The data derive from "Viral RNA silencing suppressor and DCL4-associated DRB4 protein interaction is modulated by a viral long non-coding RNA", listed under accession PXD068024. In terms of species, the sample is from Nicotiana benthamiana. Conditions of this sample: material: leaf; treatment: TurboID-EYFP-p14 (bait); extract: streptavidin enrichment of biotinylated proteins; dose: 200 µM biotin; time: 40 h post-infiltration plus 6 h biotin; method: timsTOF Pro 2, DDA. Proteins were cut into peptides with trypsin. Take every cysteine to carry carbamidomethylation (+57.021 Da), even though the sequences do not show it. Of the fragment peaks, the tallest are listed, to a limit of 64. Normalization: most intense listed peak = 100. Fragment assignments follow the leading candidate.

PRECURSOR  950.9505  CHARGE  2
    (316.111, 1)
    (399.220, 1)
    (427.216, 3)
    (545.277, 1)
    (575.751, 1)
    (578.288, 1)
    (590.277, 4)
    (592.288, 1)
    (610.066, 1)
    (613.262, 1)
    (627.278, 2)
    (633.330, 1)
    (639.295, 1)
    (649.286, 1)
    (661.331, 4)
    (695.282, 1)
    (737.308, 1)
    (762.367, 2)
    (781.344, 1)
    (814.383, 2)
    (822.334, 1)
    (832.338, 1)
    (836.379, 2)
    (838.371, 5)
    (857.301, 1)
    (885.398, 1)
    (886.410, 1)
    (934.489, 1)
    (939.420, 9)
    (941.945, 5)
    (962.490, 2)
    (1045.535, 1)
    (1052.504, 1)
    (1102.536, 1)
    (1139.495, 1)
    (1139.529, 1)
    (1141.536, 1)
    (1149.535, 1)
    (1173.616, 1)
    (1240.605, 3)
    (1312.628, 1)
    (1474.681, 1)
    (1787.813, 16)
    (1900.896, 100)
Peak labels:
* 781.344 = y7
* 838.371 = y8 +G
* 939.420 = y9 +T
* 1052.504 = y10 +L
* 1139.529 = y11 +S
* 1240.605 = y12 +T
* 1474.681 = y14 +YA
* 1787.813 = y17 +PSE
* 427.216 = b4
* 590.277 = b5 +Y
* 661.331 = b6 +A
* 762.367 = b7 +T
* 962.490 = b9 +SL
* 885.398 = y17-H2O++
* 1045.535 = b10-H2O
* 1102.536 = b11-H2O
* 633.330 = a6
* 934.489 = a9
* 941.945 = p-H2O++
* 1900.896 = p
* 649.286 = internal-PSEYAT
Best match: IPSEYATSLTGGSFDEAR (confidence 0.99)
Theoretical neutral mass: 1899.8850 Da
Error: +0.7 ppm
Share of listed intensity explained: 85%
Bonds covered: 9 of 17
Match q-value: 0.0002
Residues the ladder does not order: P2-E4, G12-R18